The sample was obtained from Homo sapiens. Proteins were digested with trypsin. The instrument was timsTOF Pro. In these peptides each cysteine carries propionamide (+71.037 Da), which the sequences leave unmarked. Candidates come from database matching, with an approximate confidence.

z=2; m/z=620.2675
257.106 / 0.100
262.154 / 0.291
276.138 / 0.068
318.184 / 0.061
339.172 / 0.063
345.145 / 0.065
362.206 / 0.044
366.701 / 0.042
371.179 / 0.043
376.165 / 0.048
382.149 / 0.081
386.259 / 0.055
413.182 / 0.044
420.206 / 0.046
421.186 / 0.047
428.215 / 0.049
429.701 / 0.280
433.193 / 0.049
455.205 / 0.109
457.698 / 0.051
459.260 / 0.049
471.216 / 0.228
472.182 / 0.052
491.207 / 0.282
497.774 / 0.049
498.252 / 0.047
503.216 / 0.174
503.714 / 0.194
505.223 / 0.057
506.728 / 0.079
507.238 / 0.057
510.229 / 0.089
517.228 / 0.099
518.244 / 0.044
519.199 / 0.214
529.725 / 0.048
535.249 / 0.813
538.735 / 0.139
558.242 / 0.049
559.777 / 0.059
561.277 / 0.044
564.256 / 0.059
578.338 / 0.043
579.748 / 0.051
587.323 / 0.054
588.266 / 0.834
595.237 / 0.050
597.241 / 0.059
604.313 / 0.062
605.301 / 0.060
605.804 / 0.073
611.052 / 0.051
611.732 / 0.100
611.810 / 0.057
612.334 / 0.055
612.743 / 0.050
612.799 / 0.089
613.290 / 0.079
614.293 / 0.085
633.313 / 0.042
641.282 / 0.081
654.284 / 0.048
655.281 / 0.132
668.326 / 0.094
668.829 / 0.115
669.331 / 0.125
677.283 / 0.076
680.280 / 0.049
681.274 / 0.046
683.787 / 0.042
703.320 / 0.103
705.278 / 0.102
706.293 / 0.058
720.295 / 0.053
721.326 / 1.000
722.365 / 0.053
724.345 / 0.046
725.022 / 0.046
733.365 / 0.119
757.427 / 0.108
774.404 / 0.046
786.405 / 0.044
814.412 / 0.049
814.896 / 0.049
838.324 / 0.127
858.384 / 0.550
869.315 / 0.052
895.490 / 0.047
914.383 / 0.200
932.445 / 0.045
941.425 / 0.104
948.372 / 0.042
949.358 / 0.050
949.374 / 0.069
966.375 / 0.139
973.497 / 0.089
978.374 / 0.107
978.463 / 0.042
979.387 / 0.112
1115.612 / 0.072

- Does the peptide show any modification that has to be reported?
  Yes, the peptide is modified: oxidation on M3.

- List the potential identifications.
  YAM[Oxidation]HWGTDSR
Confidence in the match: 0.99
Alternative assignments: none in contention

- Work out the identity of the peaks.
  262.154 y2
535.249 y5
721.326 y6
858.384 y7
429.701 y7²⁺
503.216 y8²⁺
538.735 y9²⁺
382.149 b3
519.199 b4
705.278 b5
978.374 b8
517.228 y5-H2O
703.320 y6-H2O
421.186 y7-NH3²⁺
941.425 y8-CH4SO
471.216 y8-CH4SO²⁺
529.725 y9-H2O²⁺
455.205 b4-CH4SO
641.282 b5-CH4SO
914.383 b8-CH4SO
491.207 a4
588.266 prec-CH4SO²⁺
503.714 y8²⁺ 13C

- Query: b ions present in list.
  b3, b4, b5 and b8.

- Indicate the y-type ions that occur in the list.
  y2, y5, y6, y7, y8 and y9.

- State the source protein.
  Guanine nucleotide-binding protein G(I)/G(S)/G(T) subunit beta-2 (GNB2, P62879), residues 59 to 68; number of other genes with the same peptide: 1.

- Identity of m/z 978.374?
  The peak at m/z 978.374 comes from b8, that is, the first 8 residues (YAMHWGTD), charge 1+.